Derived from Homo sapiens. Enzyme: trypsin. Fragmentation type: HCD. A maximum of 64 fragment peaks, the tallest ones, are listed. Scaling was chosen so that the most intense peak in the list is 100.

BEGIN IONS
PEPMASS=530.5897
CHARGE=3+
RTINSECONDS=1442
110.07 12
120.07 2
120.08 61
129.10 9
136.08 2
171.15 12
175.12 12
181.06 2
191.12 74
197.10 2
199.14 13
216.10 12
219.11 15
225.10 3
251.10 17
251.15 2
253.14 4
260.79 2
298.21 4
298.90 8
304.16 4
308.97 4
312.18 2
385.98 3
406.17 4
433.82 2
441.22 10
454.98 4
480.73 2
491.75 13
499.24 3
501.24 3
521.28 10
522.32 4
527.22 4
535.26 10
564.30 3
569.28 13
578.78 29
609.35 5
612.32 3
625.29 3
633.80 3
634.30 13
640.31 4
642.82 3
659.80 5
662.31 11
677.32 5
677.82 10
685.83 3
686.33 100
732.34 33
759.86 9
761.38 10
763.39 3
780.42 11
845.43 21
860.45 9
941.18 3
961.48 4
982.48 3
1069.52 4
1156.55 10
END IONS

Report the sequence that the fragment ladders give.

A precursor at m/z 530.5897 with charge 3+ means a neutral mass of 1588.747 Da.

Stepping through the y ions from the C-terminus, beginning from water plus a proton (19.018):
y1 175.12: +156.10 = R
y2 304.16: +129.04 = possibly E
y3 441.22: +137.06 = H
y4 569.28: +128.06 = Q
y5 732.34: +163.06 = Y
y6 845.43: +113.09 = L/I
y7 982.48: +137.05 = H
y8 1069.52: +87.04 = S
y9 1156.55: +87.03 = S
From the last y ion to the whole peptide (MH+): 433.20 = residues not identified by this step

The steps fix <433.20>SSHLYQH<129.04>R, where a mass stands for residues that they leave open. I and L are not distinguished.

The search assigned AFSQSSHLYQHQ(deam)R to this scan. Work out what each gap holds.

433.20 Da is AFSQ, whose residues add up to 433.196.
129.04 Da is Q(deam), whose residues add up to 129.043.
Its calculated mass is 1588.738 Da, and the precursor gives 1588.747.

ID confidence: 0.99
Annotation: Imm-H at 110.07, Imm-F at 120.08, Imm-Y at 136.08, y1 at 175.12, a2 at 191.12, SH-28 internal at 197.10, SQ internal at 216.10, b2 at 219.11, SH internal at 225.10, HL internal at 251.15, y2 at 304.16, y3 at 441.22, y7(2+) at 491.75, y8(2+) at 535.26, y4 at 569.28, y9(2+) at 578.78, y10-18(2+) at 633.80, y10-17(2+) at 634.30, y11-18(2+) at 677.32, y11(2+) at 686.33, y5 at 732.34, y12(2+) at 759.86, y6 at 845.43, y7 at 982.48, y8 at 1069.52, y9 at 1156.55